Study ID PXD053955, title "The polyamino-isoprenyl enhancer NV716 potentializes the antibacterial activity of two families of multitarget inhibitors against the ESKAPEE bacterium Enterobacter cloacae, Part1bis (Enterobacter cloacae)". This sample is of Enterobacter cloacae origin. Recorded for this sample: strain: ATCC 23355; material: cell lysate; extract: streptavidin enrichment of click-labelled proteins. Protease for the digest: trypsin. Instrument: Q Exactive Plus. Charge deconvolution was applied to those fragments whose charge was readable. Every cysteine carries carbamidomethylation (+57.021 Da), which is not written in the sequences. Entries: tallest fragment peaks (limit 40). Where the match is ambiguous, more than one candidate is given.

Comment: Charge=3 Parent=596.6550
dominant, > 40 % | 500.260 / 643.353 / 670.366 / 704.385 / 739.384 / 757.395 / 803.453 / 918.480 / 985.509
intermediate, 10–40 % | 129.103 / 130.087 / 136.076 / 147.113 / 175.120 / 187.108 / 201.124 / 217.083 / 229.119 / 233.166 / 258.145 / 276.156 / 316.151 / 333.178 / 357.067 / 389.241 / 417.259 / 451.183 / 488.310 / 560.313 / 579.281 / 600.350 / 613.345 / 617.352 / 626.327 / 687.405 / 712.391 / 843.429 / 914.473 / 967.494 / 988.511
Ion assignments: y1 (147.113), y2 (276.156), y3 (389.241), y4 (488.310), y5 (617.352), y6 (704.385), y7 (803.453), y8 (918.480), b4 (500.260), b5 (613.345), b6 (670.366), b7 (757.395), b9 (985.509), y1-H2O (129.103), y1-NH3 (130.087), y2-H2O (258.145), b7-H2O (739.384), b9-H2O (967.494), internal-VS (187.108), internal-SL (201.124), internal-SE (217.083), internal-DL (229.119), internal-SLD (316.151)
Top hit: RGK(+43.01)DLGSLDVSEVIEK, strong
PTMs: carbamylation on K3
Monoisotopic mass: 1786.9425 Da
Precursor mass error: +0.4 ppm
Precursor neutral mass: 1786.943 Da
Order not shown by the fragments: R1-D4